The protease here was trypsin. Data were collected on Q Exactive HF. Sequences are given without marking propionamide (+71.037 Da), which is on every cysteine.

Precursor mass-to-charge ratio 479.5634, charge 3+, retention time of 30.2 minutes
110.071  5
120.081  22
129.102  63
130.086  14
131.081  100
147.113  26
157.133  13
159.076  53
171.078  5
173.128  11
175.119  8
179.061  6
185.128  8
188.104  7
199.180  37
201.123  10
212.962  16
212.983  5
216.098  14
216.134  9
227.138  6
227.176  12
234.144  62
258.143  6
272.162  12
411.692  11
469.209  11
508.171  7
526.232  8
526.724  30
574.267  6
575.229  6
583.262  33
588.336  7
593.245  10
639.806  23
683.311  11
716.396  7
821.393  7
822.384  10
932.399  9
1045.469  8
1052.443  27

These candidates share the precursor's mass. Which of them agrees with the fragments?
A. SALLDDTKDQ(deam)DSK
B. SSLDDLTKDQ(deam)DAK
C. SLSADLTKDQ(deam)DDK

SALLDDTKDQ(deam)DSK, candidate A. b and y ion matches: 12 for A, 1 for B and 2 for C.

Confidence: 0.95
Fragment ions: 129.10 (y1-H2O); 130.09 (y1-NH3); 131.08 (a2); 147.11 (y1); 157.13 (internal-AL-CO); 159.08 (b2); 185.13 (internal-AL); 199.18 (internal-LL-CO); 216.13 (y2-H2O); 227.18 (internal-LL); 234.14 (y2); 272.16 (b3); 411.69 (y7++); 469.21 (y8++); 526.72 (y9++); 574.27 (y10-H2O++); 575.23 (y5-H2O); 583.26 (y10++); 593.25 (y5); 639.81 (y11++); 822.38 (y7); 1052.44 (y9)